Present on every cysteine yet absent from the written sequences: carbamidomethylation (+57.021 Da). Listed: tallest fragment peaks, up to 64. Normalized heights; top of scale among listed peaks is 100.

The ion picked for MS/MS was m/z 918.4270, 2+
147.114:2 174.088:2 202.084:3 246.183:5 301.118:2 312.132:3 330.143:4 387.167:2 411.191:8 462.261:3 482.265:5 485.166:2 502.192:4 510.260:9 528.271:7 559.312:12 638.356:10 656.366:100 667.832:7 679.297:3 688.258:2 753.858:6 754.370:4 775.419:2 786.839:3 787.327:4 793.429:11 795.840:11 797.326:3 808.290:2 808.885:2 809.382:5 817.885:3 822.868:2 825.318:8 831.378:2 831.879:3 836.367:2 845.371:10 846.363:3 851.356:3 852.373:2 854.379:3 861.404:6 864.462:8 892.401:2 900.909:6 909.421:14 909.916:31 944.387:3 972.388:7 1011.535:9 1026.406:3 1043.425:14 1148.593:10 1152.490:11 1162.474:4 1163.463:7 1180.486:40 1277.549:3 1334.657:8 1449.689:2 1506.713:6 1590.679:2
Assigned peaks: 147.11 [y1], 174.09 [a2], 202.08 [b2], 246.18 [y2], 301.12 [int(QGD)], 312.13 [b3-18], 330.14 [b3], 387.17 [b4], 411.19 [int(PPSE)], 462.26 [y4], 485.17 [b5-17], 502.19 [b5], 510.26 [int(PPSEV)], 559.31 [y5], 638.36 [y6-18], 656.37 [y6], 667.83 [y12^2], 688.26 [b7], 753.86 [y14^2], 775.42 [y7-18], 786.84 [b15-18^2], 787.33 [b15-17^2], 793.43 [y7], 795.84 [b15^2], 797.33 [a8], 808.29 [b8-17], 808.89 [y15-18^2], 809.38 [y15-17^2], 817.89 [y15^2], 825.32 [b8], 836.37 [b16-18^2], 845.37 [b16^2], 861.40 [y16^2], 864.46 [y8], 909.42 [precursor-18^2], 909.92 [precursor-17^2], 944.39 [a9], 972.39 [b9], 1011.54 [y9], 1026.41 [b10-17], 1043.43 [b10], 1148.59 [y10], 1152.49 [a11], 1162.47 [b11-18], 1163.46 [b11-17], 1180.49 [b11], 1277.55 [b12], 1334.66 [y12], 1449.69 [y13], 1506.71 [y14], 1590.68 [b15]
First choice: NSQGDGEHFAHPPSEVK (99%)
Mods: none
Chemical formula: C78H114N24O28
Error: +8.7 ppm
Matched intensity: 91%
Cleavages seen: 14 of 16
From protein: Cilia- and flagella-associated protein 36 (CFAP36, Q96G28)
Protein's organism: Homo sapiens
Observed mass: 1834.839 Da
Order taken from the database: G6-E7, S14-E15

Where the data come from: Sampled organism(s): Homo sapiens. Ions fragmented via HCD.